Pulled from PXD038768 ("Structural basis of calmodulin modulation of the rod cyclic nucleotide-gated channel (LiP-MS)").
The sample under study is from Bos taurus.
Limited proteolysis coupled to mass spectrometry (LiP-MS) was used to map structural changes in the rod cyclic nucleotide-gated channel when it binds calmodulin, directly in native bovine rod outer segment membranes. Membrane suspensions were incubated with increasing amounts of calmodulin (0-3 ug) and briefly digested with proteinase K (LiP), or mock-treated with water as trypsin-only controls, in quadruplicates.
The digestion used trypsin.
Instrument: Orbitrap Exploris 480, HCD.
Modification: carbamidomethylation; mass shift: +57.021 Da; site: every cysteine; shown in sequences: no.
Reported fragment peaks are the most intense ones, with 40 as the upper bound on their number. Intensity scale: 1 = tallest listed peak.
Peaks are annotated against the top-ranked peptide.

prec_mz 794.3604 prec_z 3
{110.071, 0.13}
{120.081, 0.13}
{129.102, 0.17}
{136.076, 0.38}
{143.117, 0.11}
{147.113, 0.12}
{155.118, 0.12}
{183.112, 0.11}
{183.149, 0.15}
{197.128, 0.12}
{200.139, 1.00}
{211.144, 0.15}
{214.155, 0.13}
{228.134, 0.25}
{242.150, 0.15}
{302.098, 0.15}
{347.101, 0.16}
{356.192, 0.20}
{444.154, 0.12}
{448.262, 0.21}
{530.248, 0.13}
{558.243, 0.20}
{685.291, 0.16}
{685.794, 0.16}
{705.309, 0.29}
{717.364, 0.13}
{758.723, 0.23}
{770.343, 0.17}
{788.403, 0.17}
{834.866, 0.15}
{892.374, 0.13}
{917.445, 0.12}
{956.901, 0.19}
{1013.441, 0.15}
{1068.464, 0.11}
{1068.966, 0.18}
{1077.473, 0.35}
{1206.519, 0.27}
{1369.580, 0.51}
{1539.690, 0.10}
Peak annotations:
- 129.102: y1-H2O
- 136.076: imm(Y)
- 147.113: y1
- 200.139: a2
- 214.155: internal IQ-CO
- 228.134: b2
- 242.150: internal IQ
- 302.098: internal DEG
- 356.192: b3
- 685.291: y11++
- 685.794: y11++ M+1
- 717.364: y6
- 770.343: y13++
- 788.403: y7
- 834.866: y14++
- 892.374: y15++
- 917.445: y8
- 956.901: y16++
- 1013.441: y17++
- 1068.464: y18-H2O++
- 1068.966: y18-NH3++
- 1077.473: y9
- 1206.519: y10
- 1369.580: y11
- 1539.690: y13
Ranking:
* NIQLEDEGIYECEAENNRGK, 0.99
Modified residues: only the fixed ones; Theoretical neutral mass: 2380.0601 Da; Backbone bonds with an ion: 13 of 19; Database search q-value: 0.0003; Taxon: Bos taurus; Neutral mass: 2380.059 Da; Stretches of unproven order: N1-I2, G8-I9, E15-G19